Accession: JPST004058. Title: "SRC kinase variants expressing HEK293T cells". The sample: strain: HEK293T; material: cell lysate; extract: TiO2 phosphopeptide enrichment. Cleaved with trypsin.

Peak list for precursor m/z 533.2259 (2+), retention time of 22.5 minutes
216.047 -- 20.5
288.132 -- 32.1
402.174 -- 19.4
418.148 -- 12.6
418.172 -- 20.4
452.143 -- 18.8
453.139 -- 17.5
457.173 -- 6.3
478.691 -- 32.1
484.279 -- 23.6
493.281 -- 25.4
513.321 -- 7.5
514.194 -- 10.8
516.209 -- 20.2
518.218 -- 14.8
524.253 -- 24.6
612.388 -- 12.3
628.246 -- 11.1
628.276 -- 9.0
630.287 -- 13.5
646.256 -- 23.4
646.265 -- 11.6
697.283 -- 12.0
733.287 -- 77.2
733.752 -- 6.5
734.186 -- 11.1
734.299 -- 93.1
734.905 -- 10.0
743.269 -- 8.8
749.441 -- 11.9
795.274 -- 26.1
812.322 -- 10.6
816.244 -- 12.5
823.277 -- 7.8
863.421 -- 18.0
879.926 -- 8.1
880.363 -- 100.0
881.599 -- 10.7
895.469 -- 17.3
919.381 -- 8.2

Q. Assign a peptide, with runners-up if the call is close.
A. GQFSEVY(ph)R (99%)

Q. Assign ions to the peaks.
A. 880.363 y6 | 733.287 y5 | 646.256 y4 | 402.174 b4-H2O | 630.287 b6-H2O | 418.148 y2 | 628.246 y4-H2O

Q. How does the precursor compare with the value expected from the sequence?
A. Referenced to the computed m/z of 533.2237, the error is +4.1 ppm.